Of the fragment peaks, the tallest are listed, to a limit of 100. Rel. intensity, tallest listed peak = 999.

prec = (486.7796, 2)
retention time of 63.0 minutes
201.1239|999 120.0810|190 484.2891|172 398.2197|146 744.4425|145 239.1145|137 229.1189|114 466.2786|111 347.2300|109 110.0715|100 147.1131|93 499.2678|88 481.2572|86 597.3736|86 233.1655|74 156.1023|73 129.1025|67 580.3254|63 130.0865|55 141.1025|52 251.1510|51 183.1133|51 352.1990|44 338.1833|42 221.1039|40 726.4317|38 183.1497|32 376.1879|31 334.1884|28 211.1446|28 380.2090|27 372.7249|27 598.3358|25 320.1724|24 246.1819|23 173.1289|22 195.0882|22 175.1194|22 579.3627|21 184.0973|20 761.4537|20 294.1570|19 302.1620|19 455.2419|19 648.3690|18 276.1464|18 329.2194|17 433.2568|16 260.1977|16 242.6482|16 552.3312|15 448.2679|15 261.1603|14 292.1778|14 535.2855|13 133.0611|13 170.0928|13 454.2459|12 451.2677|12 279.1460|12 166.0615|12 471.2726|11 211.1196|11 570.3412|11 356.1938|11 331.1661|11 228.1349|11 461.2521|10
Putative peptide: DIFIHTVK [firm, 99%]
Backbone bonds with an ion: 6 of 7
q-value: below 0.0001
Protein: Alanine--tRNA ligase (alaS, Q8RFJ8)
Position in protein: 521-528
Observed mass: 971.545 Da
Fragment ions: 147.1131: y1, 246.1819: y2, 347.2300: y3, 484.2891: y4, 242.6482: y4^2+, 597.3736: y5, 744.4425: y6, 372.7249: y6^2+, 229.1189: b2, 376.1879: b3, 129.1025: y1-H2O, 130.0865: y1-NH3, 329.2194: y3-H2O, 466.2786: y4-H2O, 579.3627: y5-H2O, 726.4317: y6-H2O, 201.1239: a2, 211.1196: int. HT-CO, 221.1039: int. HT-H2O, 233.1655: int. IF-CO, 239.1145: int. HT, 251.1510: int. IH, 261.1603: int. IF, 320.1724: int. HTV-H2O, 334.1884: int. IHT-H2O, 338.1833: int. HTV, 352.1990: int. IHT, 398.2197: int. FIH, 451.2677: int. IHTV, 499.2678: int. FIHT, 110.0715: H immonium, 120.0810: F immonium

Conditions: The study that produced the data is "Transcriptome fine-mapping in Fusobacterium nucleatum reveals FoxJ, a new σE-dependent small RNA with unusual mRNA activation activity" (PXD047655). Species sampled: Fusobacterium nucleatum subsp. nucleatum ATCC 23726. Proteolysis: trypsin. Instrument = Orbitrap Fusion; fragmentation = HCD.